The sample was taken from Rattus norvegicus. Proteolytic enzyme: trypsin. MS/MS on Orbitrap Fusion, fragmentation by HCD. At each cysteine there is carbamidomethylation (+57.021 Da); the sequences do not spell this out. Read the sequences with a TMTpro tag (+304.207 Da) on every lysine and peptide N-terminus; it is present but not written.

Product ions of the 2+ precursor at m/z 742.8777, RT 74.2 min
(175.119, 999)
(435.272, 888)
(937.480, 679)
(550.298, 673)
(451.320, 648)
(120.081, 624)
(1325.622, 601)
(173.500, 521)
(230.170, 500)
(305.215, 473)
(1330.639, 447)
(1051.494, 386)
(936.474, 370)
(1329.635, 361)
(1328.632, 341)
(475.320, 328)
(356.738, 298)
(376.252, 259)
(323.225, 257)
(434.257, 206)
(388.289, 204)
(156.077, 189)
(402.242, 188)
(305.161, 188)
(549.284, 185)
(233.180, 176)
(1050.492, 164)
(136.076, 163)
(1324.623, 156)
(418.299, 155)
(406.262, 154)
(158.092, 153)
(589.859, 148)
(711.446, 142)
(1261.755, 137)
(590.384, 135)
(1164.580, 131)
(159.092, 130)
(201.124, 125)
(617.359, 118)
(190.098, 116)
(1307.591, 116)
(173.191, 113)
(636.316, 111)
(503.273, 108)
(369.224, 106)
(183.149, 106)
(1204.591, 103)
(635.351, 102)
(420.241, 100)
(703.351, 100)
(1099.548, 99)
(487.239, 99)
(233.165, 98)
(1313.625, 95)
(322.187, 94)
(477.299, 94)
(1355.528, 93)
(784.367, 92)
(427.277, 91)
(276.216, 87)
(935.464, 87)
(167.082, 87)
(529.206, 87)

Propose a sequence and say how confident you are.
EDSLADDLFR (0.99)

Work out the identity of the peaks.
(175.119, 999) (y1)
(435.272, 888) (y3)
(937.480, 679) (?)
(550.298, 673) (y4)
(451.320, 648) (?)
(120.081, 624) (F immonium)
(1325.622, 601) (?)
(173.500, 521) (?)
(230.170, 500) (?)
(305.215, 473) (intact tag)
(1330.639, 447) (?)
(1051.494, 386) (?)
(936.474, 370) (y8)
(1329.635, 361) (?)
(1328.632, 341) (?)
(475.320, 328) (?)
(356.738, 298) (?)
(376.252, 259) (?)
(323.225, 257) (?)
(434.257, 206) (b1)
(388.289, 204) (?)
(156.077, 189) (?)
(402.242, 188) (?)
(305.161, 188) (y2-NH3)
(549.284, 185) (b2)
(233.180, 176) (?)
(1050.492, 164) (b7)
(136.076, 163) (?)
(1324.623, 156) (?)
(418.299, 155) (?)
(406.262, 154) (a1)
(158.092, 153) (y1-NH3)
(589.859, 148) (?)
(711.446, 142) (?)
(1261.755, 137) (?)
(590.384, 135) (?)
(1164.580, 131) (?)
(159.092, 130) (?)
(201.124, 125) (?)
(617.359, 118) (?)
(190.098, 116) (?)
(1307.591, 116) (?)
(173.191, 113) (?)
(636.316, 111) (b3)
(503.273, 108) (?)
(369.224, 106) (?)
(183.149, 106) (?)
(1204.591, 103) (?)
(635.351, 102) (?)
(420.241, 100) (?)
(703.351, 100) (?)
(1099.548, 99) (?)
(487.239, 99) (?)
(233.165, 98) (?)
(1313.625, 95) (?)
(322.187, 94) (y2)
(477.299, 94) (?)
(1355.528, 93) (?)
(784.367, 92) (?)
(427.277, 91) (?)
(276.216, 87) (?)
(935.464, 87) (b6)
(167.082, 87) (?)
(529.206, 87) (?)